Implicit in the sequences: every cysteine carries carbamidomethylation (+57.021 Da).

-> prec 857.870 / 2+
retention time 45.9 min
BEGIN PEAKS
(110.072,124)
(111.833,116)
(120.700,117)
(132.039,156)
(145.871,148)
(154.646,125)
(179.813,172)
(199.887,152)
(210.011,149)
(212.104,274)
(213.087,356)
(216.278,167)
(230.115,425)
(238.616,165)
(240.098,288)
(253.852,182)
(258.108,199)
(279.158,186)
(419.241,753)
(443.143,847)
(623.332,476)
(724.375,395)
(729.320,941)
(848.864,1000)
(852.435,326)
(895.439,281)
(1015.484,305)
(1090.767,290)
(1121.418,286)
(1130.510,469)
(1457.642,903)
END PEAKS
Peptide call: QEPDDDYQTGFPFR
Assignment confidence: 0.99
Not ruled out: nothing close
Molecular formula: C76H103N19O27
Explained intensity: 71%
Source protein: Osteomodulin (OMD, Q99983)
Precursor neutral mass: 1713.725 Da
Residues whose order the peaks leave open: Q1-E2, P3-D5, G10-F11, P12-R14
What each peak is: 213.087 int(PD); 230.115 a2; 240.098 b2-H2O; 258.108 b2; 419.241 y3; 443.143 int(PDDD); 623.332 y5; 724.375 y6; 729.320 y12++; 848.864 precursor-H2O++; 852.435 y7; 1015.484 y8; 1130.510 y9; 1457.642 y12

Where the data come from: The material is from Homo sapiens. The fragments were produced by HCD.